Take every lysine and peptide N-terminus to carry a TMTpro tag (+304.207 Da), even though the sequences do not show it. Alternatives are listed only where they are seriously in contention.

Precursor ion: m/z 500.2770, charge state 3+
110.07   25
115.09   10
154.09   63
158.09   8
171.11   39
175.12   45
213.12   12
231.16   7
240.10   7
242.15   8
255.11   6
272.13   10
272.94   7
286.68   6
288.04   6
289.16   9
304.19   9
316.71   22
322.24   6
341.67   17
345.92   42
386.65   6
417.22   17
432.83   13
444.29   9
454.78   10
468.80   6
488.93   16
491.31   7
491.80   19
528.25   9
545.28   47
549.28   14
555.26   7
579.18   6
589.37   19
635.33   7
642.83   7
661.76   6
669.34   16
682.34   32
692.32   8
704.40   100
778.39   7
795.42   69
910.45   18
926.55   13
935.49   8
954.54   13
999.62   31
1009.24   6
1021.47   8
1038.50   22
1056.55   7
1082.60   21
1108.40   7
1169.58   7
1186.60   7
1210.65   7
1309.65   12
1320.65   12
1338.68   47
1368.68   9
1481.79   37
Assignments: 175.12 y1 +R, 289.16 y2 +N, 417.22 y3 +Q, 545.28 y4 +Q, 682.34 y5 +H, 341.67 y5(2+), 795.42 y6 +L, 910.45 y7 +D, 1038.50 y8 +Q, 231.16 b1(2+) +R, 589.37 b2 +Q, 704.40 b3 +D, 954.54 b5 +LH, 1082.60 b6 +Q, 1210.65 b7 +Q, 158.09 y1-17, 272.13 y2-17, 528.25 y4-17, 778.39 y6-17, 1021.47 y8-17, 286.68 b2-17(2+), 926.55 a5, 110.07 immonium H
Best hit: RQDLHQQNR (almost certain, 99%)
Modified residues: only the fixed ones
Chemical formula: C55[13C]7H104N22[15N]2O19
Error: +0.4 ppm
Bonds covered: 8 of 8
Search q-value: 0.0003
Observed mass: 1497.809 Da
Residues whose order the peaks leave open: none

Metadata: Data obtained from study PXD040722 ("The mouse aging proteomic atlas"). The sample was prepared from Mus musculus. Recorded for this sample: strain: C57BL/6J; genotype: wild type; mixed in run: ages 6, 15, 24 and 30 months. Proteins were proteolysed with trypsin. Tandem mass spectra were obtained on Orbitrap Fusion Lumos.